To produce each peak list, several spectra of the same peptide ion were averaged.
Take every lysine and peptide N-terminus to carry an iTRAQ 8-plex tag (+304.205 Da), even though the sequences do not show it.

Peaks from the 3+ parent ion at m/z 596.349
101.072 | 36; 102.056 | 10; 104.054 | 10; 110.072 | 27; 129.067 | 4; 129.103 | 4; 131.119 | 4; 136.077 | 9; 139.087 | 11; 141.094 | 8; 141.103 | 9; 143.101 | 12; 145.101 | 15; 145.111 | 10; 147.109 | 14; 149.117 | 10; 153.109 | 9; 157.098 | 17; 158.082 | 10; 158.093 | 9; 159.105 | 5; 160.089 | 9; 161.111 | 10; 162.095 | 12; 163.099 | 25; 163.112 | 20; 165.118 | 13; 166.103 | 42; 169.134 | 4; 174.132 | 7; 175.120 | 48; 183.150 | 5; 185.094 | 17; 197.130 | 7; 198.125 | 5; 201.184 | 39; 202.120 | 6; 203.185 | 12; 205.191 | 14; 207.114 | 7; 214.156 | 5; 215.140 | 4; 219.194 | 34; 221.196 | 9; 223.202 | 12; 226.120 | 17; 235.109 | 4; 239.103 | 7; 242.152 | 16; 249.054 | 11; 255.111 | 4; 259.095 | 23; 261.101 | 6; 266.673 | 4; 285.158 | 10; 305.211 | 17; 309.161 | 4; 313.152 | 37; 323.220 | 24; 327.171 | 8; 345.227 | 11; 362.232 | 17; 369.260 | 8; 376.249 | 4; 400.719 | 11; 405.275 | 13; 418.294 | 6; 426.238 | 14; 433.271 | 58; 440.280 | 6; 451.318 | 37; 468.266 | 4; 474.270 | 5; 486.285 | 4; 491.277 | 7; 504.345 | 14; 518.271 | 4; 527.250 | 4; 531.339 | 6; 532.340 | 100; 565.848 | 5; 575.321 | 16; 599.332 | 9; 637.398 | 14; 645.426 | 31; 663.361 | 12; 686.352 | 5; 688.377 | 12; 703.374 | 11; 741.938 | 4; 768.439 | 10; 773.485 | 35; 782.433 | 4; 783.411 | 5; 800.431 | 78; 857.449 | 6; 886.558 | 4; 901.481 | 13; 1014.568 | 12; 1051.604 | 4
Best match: GAVIQLTPQTEAVR
Confidence in the match: 0.99
Monoisotopic mass: 1786.0256 Da; From protein: Protein AsmA (asmA, P28249); Position in protein: 108-121; Protein's organism: Escherichia coli
Annotated peaks: b3 532.340; y7 800.431; b2 433.271; y1 175.120; Imm-Q 101.072; b5 773.485; b4 645.426; intact tag 305.211; b1 362.232; y5 575.321; a3 504.345; y8 901.481; a2 405.275; y9 1014.568; y7++ 400.719; y6 703.374; y3 345.227; Imm-E 102.056; y1-NH3 158.093; int. TPQ 327.171; y7-NH3 783.411; y6-NH3 686.352; y4 474.270; y7-H2O 782.433; int. PQTEA 527.250; b6 886.558; int. TPQ-H2O 309.161

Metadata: The sample originates from Escherichia coli. Acquired with HCD fragmentation.